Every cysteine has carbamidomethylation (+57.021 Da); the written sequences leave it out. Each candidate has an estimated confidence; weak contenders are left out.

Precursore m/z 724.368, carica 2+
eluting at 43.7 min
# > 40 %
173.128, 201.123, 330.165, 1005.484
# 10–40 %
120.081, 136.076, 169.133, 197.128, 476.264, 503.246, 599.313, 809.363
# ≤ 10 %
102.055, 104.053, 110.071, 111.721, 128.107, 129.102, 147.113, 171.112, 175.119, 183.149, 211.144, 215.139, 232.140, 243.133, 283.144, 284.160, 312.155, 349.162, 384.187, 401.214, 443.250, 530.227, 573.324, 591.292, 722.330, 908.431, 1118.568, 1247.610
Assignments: Imm-E at 102.055; Imm-M at 104.053; internal-PV-CO at 169.133; internal-LG at 171.112; a2 at 173.128; y1 at 175.119; internal-LP-CO at 183.149; internal-PV at 197.128; b2 at 201.123; internal-LP at 211.144; internal-IE-CO at 215.139; y2 at 232.140; internal-IE at 243.133; internal-PVS at 284.160; b3-H2O at 312.155; b3 at 330.165; b4 at 443.250; y4 at 476.264; y9^2 at 503.246; internal-PVSMD at 530.227; y5 at 591.292; y6 at 722.330; y7 at 809.363; y8 at 908.431; y9 at 1005.484; y10 at 1118.568; y11 at 1247.610
Top candidate: SIELPVSMDMLGR (almost certain)
Mods: none
Molecular formula: C61H106N16O20S2
Calculated mass: 1446.7211 Da
Backbone bonds with an ion: 10 of 12
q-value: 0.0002
Protein: V-type ATP synthase beta chain (atpB, A3DHP1)
Organism: Acetivibrio thermocellus
Order not shown by the fragments: S1-I2, M10-L11

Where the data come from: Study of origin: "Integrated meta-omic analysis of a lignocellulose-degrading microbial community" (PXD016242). Sample details: organism: SEM1b microbial consortium (Ruminiclostridium thermocellum, Coprothermobacter proteolyticus, Methanothermobacter thermautotrophicus and others); material: cells from culture; medium: spruce cellulose medium; time: 13 h. Proteins were cut into peptides with trypsin. Peptides were fragmented with HCD and the spectra were recorded on Q Exactive.